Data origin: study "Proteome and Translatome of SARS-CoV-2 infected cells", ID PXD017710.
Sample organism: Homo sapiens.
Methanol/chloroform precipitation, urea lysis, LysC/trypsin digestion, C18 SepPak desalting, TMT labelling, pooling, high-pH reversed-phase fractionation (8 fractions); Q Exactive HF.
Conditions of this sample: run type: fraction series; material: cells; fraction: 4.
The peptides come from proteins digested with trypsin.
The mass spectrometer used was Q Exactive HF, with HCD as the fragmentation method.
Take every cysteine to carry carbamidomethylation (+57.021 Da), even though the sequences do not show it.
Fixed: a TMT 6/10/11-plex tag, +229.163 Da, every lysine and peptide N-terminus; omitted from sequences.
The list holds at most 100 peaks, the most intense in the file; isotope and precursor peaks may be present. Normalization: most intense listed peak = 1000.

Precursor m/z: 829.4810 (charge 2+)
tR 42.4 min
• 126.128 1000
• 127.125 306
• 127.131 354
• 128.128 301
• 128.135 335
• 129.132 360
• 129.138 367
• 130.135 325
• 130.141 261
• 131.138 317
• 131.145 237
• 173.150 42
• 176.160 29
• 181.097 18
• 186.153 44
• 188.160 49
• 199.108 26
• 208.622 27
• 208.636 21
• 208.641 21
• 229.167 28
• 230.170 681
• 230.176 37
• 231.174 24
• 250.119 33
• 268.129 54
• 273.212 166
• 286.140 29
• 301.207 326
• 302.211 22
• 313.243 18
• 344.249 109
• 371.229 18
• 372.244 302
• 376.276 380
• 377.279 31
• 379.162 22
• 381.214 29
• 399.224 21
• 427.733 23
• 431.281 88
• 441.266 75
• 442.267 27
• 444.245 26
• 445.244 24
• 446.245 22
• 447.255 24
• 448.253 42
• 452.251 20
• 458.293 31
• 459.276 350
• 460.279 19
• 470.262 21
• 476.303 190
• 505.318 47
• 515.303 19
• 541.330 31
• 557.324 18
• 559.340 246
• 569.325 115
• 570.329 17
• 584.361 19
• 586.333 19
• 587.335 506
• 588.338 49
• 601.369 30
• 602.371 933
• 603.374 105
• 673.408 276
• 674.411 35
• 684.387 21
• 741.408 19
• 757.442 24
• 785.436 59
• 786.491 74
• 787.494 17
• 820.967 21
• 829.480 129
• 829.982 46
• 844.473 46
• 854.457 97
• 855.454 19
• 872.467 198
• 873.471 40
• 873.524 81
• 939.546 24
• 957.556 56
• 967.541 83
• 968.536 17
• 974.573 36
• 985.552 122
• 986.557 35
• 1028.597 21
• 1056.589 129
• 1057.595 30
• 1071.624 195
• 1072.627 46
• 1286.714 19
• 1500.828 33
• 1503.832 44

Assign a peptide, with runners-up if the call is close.
AASQPTSLAPEK
Assignment confidence: firm

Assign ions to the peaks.
m/z 126.13: reporter ion
m/z 602.37: y3
m/z 230.17: whole tag
m/z 587.34: b4
m/z 376.28: y1
m/z 129.14: reporter ion
m/z 129.13: reporter ion
m/z 127.13: reporter ion
m/z 459.28: b3
m/z 128.14: reporter ion
m/z 301.21: b1
m/z 130.14: reporter ion
m/z 131.14: reporter ion
m/z 127.13: reporter ion
m/z 372.24: b2
m/z 128.13: reporter ion
m/z 673.41: y4
m/z 130.14: reporter ion
m/z 559.34: a4
m/z 131.15: reporter ion
m/z 872.47: b7
m/z 1071.62: y8
m/z 273.21: a1
m/z 1056.59: b9
m/z 829.48: p²⁺
m/z 985.55: b8
m/z 569.33: b4-H2O
m/z 344.25: a2
m/z 603.37: y3 M+1
m/z 854.46: b7-H2O
m/z 431.28: a3
m/z 967.54: b8-H2O
m/z 873.52: y6
m/z 441.27: b3-H2O
m/z 786.49: y5
m/z 785.44: b6
m/z 957.56: a8
m/z 268.13: internal-PTS-H2O
m/z 588.34: b4 M+1
m/z 505.32: y2
m/z 1072.63: y8 M+1
m/z 844.47: a7
m/z 829.98: p²⁺ M+1
m/z 873.47: b7 M+1
m/z 974.57: y7
m/z 986.56: b8 M+1
m/z 674.41: y4 M+1
m/z 377.28: y1 M+1
m/z 1057.60: b9 M+1
m/z 286.14: internal-PTS
m/z 442.27: b3-H2O M+1
m/z 199.11: internal-PT
m/z 231.17: whole tag M+1
m/z 757.44: a6
m/z 302.21: b1 M+1
m/z 820.97: p-NH3²⁺
m/z 470.26: internal-PTSLA
m/z 684.39: b5
m/z 1028.60: a9
m/z 399.22: internal-PTSL
m/z 1286.71: y10
m/z 460.28: b3 M+1
m/z 584.36: y3-H2O
m/z 855.45: b7-H2O M+1
m/z 181.10: internal-PT-H2O
m/z 570.33: b4-H2O M+1
m/z 968.54: b8-H2O M+1
m/z 787.49: y5 M+1

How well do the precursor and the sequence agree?
The calculated m/z equals 829.4799; accordingly, the error equals +1.3 ppm.

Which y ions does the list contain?
y1, y2, y3, y4, y5, y6, y7, y8 and y10.